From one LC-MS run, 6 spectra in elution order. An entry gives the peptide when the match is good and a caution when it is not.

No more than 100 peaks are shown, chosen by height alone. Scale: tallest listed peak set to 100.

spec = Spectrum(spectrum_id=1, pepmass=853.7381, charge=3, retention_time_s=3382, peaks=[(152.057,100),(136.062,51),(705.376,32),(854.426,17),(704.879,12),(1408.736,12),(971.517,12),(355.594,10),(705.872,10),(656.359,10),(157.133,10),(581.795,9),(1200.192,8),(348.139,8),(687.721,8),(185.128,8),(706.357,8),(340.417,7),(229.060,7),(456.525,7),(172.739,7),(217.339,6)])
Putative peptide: ALSGTS[Phospho]PDDVQPGPSVGPPSKDKDK, uncertain, 40% or ALS[Phospho]GTSPDDVQPGPSVGPPSKDKDK, outside chance, 10% or ALSGT[Phospho]SPDDVQPGPSVGPPSKDKDK, outside chance, 5%
These differ only in where the modification sits.
Fragment annotation for the first candidate: 704.879 -> y14^2, 1408.736 -> y14, 971.517 -> y9, 656.359 -> y13^2, 157.133 -> a2, 185.128 -> b2

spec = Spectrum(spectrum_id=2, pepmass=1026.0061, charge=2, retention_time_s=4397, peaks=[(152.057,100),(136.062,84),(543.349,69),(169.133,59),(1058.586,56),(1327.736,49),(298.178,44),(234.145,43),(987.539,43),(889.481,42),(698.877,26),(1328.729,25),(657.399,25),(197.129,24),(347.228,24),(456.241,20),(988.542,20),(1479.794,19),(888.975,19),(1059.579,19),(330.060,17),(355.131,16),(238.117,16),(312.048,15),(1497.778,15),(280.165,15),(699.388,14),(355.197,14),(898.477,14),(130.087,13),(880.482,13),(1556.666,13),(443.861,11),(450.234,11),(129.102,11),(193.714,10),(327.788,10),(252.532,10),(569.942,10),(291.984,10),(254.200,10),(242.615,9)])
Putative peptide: ASPVTTS[Phospho]PTAATTQNPVLSK, probable, 95%
Calculated monoisotopic mass: 2049.9984 Da | Matched intensity: 56%
Fragment annotation: 543.349 -> y5, 169.133 -> internal-PV-CO, 1058.586 -> y10, 1327.736 -> y13, 298.178 -> internal-PVT, 234.145 -> y2, 987.539 -> y9, 698.877 -> y14-H3PO4^2, 1328.729 -> y13 M+1, 657.399 -> y6, 197.129 -> internal-PV, 347.228 -> y3, 456.241 -> b5, 988.542 -> y9 M+1, 238.117 -> b3-H2O, 1497.778 -> y15-H3PO4, 280.165 -> internal-PVT-H2O, 355.197 -> b4, 130.087 -> y1-NH3, 129.102 -> y1-H2O

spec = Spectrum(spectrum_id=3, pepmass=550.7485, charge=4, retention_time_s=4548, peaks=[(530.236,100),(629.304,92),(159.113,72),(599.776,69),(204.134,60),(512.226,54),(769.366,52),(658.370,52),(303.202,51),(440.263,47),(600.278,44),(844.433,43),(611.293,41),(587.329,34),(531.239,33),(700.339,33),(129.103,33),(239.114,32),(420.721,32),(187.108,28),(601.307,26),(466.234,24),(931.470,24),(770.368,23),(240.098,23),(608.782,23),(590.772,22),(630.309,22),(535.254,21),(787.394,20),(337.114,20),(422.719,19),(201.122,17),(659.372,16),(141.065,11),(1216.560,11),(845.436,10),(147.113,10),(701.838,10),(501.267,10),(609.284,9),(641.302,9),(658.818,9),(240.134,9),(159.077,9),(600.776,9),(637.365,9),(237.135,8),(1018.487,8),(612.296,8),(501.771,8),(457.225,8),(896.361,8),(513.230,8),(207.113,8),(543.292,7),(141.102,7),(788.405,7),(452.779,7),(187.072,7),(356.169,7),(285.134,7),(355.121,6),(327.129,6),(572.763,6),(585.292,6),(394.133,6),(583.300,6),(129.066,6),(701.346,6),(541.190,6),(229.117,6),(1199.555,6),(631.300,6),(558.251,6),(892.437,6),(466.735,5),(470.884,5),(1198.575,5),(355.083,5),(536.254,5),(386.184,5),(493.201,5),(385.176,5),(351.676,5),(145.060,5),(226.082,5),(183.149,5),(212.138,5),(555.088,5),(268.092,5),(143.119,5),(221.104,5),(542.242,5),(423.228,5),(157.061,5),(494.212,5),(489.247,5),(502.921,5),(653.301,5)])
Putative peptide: HTFSGVASVES[Phospho]SSGEAFHVGK, probable, 85% or HTFSGVAS[Phospho]VESSSGEAFHVGK, outside chance, 10% or HTFSGVASVESS[Phospho]SGEAFHVGK, outside chance, 5%
These differ only in where the modification sits.
Calculated monoisotopic mass: 2198.9634 Da | Matched intensity: 66%
Fragment annotation for the first candidate: 530.236 -> b5, 629.304 -> b6, 204.134 -> y2, 512.226 -> b5-H2O, 769.366 -> b8-H2O, 658.370 -> y6, 303.202 -> y3, 440.263 -> y4, 844.433 -> y8, 611.293 -> b6-H2O, 587.329 -> y5, 531.239 -> b5 M+1, 700.339 -> b7, 129.103 -> y1-H2O, 239.114 -> b2, 187.108 -> y2-NH3, 601.307 -> a6, 466.234 -> y9^2, 931.470 -> y9, 770.368 -> b8-H2O M+1, 608.782 -> y12-H3PO4^2, 630.309 -> b6 M+1, 422.719 -> y8^2, 201.122 -> internal-VE-CO, 659.372 -> y6 M+1, 141.065 -> internal-AS-H2O, 1216.560 -> y12-H3PO4, 845.436 -> y8 M+1, 147.113 -> y1, 701.838 -> y14-H3PO4^2, 609.284 -> y12-H3PO4^2 M+1, 159.077 -> internal-AS, 237.135 -> internal-HV, 1018.487 -> y10, 612.296 -> b6-H2O M+1, 457.225 -> y9-H2O^2, 513.230 -> b5-H2O M+1, 187.072 -> internal-GE, 356.169 -> internal-AFH, 285.134 -> internal-FH, 701.346 -> b7 M+1, 229.117 -> internal-VE, 466.735 -> y9^2 M+1, 386.184 -> b3, 145.060 -> internal-SG, 221.104 -> b2-H2O, 423.228 -> y4-NH3

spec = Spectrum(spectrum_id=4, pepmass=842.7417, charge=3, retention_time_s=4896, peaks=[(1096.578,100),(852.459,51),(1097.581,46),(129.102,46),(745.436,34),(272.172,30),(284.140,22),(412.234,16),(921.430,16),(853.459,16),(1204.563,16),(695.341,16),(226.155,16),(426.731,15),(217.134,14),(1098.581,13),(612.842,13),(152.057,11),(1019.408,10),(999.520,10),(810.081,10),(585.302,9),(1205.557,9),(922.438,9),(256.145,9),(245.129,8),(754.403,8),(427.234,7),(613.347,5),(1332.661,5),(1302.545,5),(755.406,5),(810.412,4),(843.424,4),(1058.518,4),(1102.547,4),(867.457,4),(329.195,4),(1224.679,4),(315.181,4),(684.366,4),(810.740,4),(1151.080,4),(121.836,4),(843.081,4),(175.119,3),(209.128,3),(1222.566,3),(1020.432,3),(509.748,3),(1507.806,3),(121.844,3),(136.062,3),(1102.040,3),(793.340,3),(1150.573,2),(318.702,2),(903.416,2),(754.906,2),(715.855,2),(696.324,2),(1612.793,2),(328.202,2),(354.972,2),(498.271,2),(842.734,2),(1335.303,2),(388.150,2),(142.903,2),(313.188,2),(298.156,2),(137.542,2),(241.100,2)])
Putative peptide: KPSPSES[Phospho]PEPWKPFPAVSPEPR, favoured, 75% or KPSPS[Phospho]ESPEPWKPFPAVSPEPR, outside chance, 20%
These differ only in where the modification sits.
Fragment annotation for the first candidate: 1096.578 -> y10, 852.459 -> y8, 1097.581 -> y10 M+1, 272.172 -> y2, 284.140 -> internal-PW, 412.234 -> internal-PWK, 921.430 -> b9-H3PO4, 853.459 -> y8 M+1, 1204.563 -> b11-H3PO4, 695.341 -> b7-H3PO4, 226.155 -> b2, 426.731 -> y8^2, 217.134 -> internal-PF-CO, 1098.581 -> y10 M+2, 612.842 -> y11^2, 1019.408 -> b9, 999.520 -> y9, 810.081 -> precursor-H3PO4^3, 585.302 -> y5, 1205.557 -> b11-H3PO4 M+1, 922.438 -> b9-H3PO4 M+1, 256.145 -> internal-PW-CO, 245.129 -> internal-PF, 754.403 -> y13^2, 427.234 -> y8^2 M+1, 613.347 -> y11^2 M+1, 1332.661 -> b12-H3PO4, 1302.545 -> b11, 810.412 -> precursor-H3PO4^3 M+1, 1058.518 -> y19-H3PO4^2, 1102.547 -> y20-H3PO4^2 M+1, 867.457 -> y15^2, 1224.679 -> y11, 315.181 -> internal-WK, 684.366 -> y6, 810.740 -> precursor-H3PO4^3 M+2, 1151.080 -> y21-H3PO4^2 M+1, 175.119 -> y1, 209.128 -> b2-NH3, 509.748 -> b10-H3PO4^2, 1507.806 -> y13, 1102.040 -> y20-H3PO4^2, 1150.573 -> y21-H3PO4^2, 754.906 -> y13^2 M+1, 498.271 -> y4, 388.150 -> b7-H2O^2, 313.188 -> b3

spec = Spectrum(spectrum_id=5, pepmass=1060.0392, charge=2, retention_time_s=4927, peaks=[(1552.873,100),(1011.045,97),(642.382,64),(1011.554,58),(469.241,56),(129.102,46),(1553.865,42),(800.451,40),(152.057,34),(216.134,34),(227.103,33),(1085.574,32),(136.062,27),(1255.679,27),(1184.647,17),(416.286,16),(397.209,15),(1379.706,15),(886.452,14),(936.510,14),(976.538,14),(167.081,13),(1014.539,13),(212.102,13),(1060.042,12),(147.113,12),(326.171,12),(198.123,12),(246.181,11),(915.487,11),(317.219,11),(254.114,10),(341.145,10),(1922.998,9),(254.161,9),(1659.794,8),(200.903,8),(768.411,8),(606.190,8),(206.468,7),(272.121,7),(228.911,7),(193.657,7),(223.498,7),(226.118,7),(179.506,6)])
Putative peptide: S[Phospho]PSSKPSLAVAVDSAPEVAVK, secure, 98%
Calculated monoisotopic mass: 2118.0610 Da | Matched intensity: 83%
Fragment annotation: 1552.873 -> y16, 1011.045 -> precursor-H3PO4^2, 642.382 -> y6, 1011.554 -> precursor-H3PO4^2 M+1, 469.241 -> b5-H3PO4, 129.102 -> y1-H2O, 1553.865 -> y16 M+1, 800.451 -> y8, 216.134 -> internal-SK, 227.103 -> internal-PE, 1085.574 -> y11, 1255.679 -> y13, 1184.647 -> y12, 416.286 -> y4, 397.209 -> internal-APEV, 1379.706 -> b15-H3PO4, 936.510 -> b10-H3PO4, 976.538 -> y20^2, 167.081 -> b2-H3PO4, 1014.539 -> y10, 1060.042 -> precursor^2, 147.113 -> y1, 326.171 -> internal-PEV, 198.123 -> internal-SK-H2O, 246.181 -> y2, 915.487 -> y9, 317.219 -> y3, 254.114 -> b3-H3PO4, 341.145 -> b4-H3PO4, 768.411 -> y16-NH3^2

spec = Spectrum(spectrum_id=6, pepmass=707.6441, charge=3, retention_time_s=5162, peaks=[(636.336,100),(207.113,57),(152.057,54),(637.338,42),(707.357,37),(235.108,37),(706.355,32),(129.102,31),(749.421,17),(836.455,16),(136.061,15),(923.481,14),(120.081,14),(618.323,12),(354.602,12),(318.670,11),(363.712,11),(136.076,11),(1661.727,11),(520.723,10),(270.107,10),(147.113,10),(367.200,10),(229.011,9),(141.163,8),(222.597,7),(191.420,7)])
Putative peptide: SFENS[Phospho]PGDLGNSSLPTAGYK, probable, 90%
Calculated monoisotopic mass: 2119.9099 Da | Matched intensity: 65%
Fragment annotation: 636.336 -> y6, 207.113 -> a2, 637.338 -> y6 M+1, 235.108 -> b2, 129.102 -> y1-H2O, 749.421 -> y7, 836.455 -> y8, 923.481 -> y9, 120.081 -> F immonium, 618.323 -> y6-H2O, 318.670 -> y6^2, 136.076 -> Y immonium, 270.107 -> internal-PGD, 147.113 -> y1, 367.200 -> y3

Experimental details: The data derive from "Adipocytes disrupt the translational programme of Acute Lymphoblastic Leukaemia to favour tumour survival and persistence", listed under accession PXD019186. Species of origin: Homo sapiens. The sample: strain: Nalm-6; material: leukaemia cells isolated from co-culture; health: acute lymphoblastic leukaemia; medium: RPMI 1640 with 10% FBS; extract: phosphopeptides (TiO2 enrichment). The protein sample was treated with trypsin for digestion. Instrument used: Q Exactive. Fragmentation used: HCD.